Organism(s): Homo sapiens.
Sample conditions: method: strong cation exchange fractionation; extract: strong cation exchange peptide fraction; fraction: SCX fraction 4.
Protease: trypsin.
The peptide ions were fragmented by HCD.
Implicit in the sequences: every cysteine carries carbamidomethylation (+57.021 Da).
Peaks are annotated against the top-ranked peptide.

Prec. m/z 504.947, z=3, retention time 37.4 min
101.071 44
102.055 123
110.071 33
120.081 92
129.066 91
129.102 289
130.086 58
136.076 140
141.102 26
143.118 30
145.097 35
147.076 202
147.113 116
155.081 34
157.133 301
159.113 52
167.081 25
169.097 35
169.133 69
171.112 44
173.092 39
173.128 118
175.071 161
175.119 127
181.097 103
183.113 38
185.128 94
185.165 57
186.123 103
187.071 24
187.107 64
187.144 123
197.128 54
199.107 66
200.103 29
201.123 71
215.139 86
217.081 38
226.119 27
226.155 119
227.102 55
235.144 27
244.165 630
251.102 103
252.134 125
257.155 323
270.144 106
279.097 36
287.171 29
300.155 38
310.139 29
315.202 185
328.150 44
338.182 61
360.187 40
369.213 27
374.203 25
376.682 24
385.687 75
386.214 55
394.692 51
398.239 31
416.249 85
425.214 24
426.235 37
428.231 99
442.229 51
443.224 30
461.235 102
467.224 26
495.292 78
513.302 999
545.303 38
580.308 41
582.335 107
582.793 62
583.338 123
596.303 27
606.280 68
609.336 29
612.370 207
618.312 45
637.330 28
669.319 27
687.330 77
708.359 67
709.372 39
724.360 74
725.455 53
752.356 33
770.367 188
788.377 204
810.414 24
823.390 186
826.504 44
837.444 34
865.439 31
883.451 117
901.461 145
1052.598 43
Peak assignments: 102.06: imm E, 129.10: y1-H2O, 130.09: y1-NH3, 141.10: internal AP-CO, 145.10: internal TA-CO, 147.08: a2, 147.11: y1, 155.08: internal TA-H2O, 169.10: internal AP, 169.13: internal VP-CO, 171.11: internal TP-CO, 173.09: internal TA, 175.07: b2, 181.10: internal TP-H2O, 186.12: internal GK, 187.14: internal TL-CO, 197.13: internal VP, 199.11: internal TP, 215.14: internal TL, 226.16: y2-H2O, 227.10: internal PE, 244.17: y2, 252.13: internal PTA-H2O, 257.16: y5++, 270.14: internal PTA, 287.17: internal GKT, 310.14: internal TPE-H2O, 315.20: y3, 328.15: internal TPE, 360.19: b4, 369.21: internal VPTA, 374.20: internal SGKT, 385.69: b8-H2O++, 394.69: b8++, 398.24: y4-H2O, 416.25: y4, 442.23: b9-H2O++, 443.22: b5-H2O, 461.24: b5, 495.29: y5-H2O, 513.30: y5, 612.37: y6, 669.32: b7-H2O, 687.33: b7, 725.46: y7, 770.37: b8-H2O, 788.38: b8, 826.50: y8, 883.45: b9-H2O, 901.46: b9, 1052.60: y10
Leading candidate: SSGKTPETLVPTAPK
Probability correct: 99%
PTMs: none
Theoretical neutral mass: 1511.8195 Da
From protein: Mediator of DNA damage checkpoint protein 1 (MDC1, Q14676)
Location: 1399-1413
Taxon: Homo sapiens
Neutral mass: 1511.819 Da